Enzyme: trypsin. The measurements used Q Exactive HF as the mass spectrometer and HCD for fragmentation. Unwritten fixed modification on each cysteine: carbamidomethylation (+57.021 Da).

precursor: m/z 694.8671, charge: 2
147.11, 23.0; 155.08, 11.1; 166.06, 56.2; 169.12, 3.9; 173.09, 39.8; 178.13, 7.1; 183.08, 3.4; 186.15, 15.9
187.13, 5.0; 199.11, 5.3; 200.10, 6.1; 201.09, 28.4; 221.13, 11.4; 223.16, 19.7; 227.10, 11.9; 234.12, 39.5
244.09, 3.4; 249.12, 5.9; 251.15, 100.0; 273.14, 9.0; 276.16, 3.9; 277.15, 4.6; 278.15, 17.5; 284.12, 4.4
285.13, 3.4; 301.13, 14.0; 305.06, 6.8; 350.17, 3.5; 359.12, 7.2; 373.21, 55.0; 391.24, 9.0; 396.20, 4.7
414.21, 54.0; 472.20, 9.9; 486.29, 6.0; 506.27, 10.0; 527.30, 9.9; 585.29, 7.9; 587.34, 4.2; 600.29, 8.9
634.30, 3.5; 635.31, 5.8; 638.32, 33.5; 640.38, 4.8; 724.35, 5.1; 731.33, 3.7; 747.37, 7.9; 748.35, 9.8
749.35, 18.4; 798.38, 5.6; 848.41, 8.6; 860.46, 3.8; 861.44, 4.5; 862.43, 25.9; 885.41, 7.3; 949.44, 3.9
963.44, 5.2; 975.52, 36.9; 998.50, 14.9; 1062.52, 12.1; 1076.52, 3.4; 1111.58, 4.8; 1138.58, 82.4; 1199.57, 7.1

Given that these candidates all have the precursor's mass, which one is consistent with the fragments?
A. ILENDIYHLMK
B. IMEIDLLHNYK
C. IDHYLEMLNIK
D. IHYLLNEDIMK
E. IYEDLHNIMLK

Option D: IHYLLNEDIMK.

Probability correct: 0.99
Assignments: [(147.11, "y1"), (223.16, "a2"), (244.09, "int NE"), (251.15, "b2"), (273.14, "int HY-CO"), (277.15, "int YL"), (278.15, "y2"), (301.13, "int HY"), (359.12, "int NED"), (391.24, "y3"), (396.20, "b3-H2O"), (414.21, "b3"), (472.20, "int LNED"), (506.27, "y4"), (527.30, "b4"), (635.31, "y5"), (638.32, "y10 2+"), (640.38, "b5"), (749.35, "y6"), (862.43, "y7"), (975.52, "y8"), (998.50, "b8"), (1111.58, "b9"), (1138.58, "y9")]